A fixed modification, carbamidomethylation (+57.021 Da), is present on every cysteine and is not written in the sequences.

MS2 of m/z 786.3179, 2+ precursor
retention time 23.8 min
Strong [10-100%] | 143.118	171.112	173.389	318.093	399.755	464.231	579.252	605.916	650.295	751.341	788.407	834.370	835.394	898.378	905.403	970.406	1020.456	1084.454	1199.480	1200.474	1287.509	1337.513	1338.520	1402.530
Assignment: AVDSDDAM(ox)TADW(diox)AR - 0.85; other - 0.15
PTMs: oxidation on M8 and dioxidation on W12
Error: +0.4 ppm
Intensity explained: 44%
Backbone bonds with an ion: 8 of 13
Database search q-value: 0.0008
Protein: GMP synthase [glutamine-hydrolyzing] (guaA, A0A0D8FXT2)
Protein positions: 464-477
Organism: Ferrimicrobium acidiphilum
Peak identities: a2 at 143.118, b2 at 171.112, int DSD at 318.093, y3 at 464.231, y4 at 579.252, y5 at 650.295, y6 at 751.341, y7 at 898.378, y9 at 1084.454, y10 at 1199.480, y10 isotope at 1200.474

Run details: The analysed material came from Ferrimicrobium acidiphilum DSM 19497. The study asks which respiratory proteins let the acidophilic actinobacterium Ferrimicrobium acidiphilum oxidise extracellular ferrous iron, combining in situ absorbance kinetics on intact cells with genomic and proteomic analysis. For the proteome, a single cell pellet was digested and fractionated offline into 12 fractions, each analysed by LC-MS/MS. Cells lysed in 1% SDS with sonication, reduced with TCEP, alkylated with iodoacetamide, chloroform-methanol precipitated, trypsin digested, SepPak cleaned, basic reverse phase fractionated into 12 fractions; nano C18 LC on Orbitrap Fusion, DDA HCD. Recorded for this sample: run type: fraction series; strain: DSM 19497; material: cells; fraction: basic reverse phase fraction 04. Digestion of the proteins employed trypsin. The instrument in this experiment was Orbitrap Fusion; ions were fragmented by HCD.